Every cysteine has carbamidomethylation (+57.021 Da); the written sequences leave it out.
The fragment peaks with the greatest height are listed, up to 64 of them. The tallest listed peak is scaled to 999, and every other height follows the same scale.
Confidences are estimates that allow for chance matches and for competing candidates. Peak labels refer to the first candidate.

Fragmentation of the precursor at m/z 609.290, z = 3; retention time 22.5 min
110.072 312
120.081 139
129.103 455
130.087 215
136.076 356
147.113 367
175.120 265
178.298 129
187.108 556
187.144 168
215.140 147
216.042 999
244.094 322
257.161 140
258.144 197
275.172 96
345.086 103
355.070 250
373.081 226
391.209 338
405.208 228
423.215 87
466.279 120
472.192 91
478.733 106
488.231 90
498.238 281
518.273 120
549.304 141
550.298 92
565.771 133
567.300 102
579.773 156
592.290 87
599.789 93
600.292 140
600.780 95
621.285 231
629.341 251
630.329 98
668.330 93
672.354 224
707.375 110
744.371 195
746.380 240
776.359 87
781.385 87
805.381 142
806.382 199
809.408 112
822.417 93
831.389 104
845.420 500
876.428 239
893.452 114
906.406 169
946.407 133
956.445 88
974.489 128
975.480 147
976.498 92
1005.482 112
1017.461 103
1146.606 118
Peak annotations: {"y1 +K": 147.113, "y2 +Q": 275.172, "y5 +TYE": 668.330, "y6 +Y": 831.389, "y7 +D": 946.407, "y8 +A": 1017.461, "y13^2": 806.382, "b4": 518.273, "b6 +PG": 672.354, "b7 +H": 809.408, "b7^2": 405.208, "b9^2 +AD": 498.238, "b10^2 +Y": 579.773, "b13^2 +TYE": 776.359, "y1-H2O": 129.103, "y1-NH3": 130.087, "y2-H2O": 257.161, "y2-NH3": 258.144, "b11-H2O^2": 621.285, "a2": 187.108, "immonium H": 110.072, "immonium F": 120.081, "immonium Y": 136.076}
Potential peptides:
#1 DVFRPGHADYTYEQK (very strong)
Mods: none
Monoisotopic mass: 1824.8431 Da
Bonds covered: 9 of 14
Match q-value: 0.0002
Measured neutral mass: 1824.848 Da
Order taken from the database: D1-V2, F3-R4, P5-G6, T11-E13

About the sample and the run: The proteins were cleaved with trypsin. Measured on Orbitrap Fusion Lumos (HCD).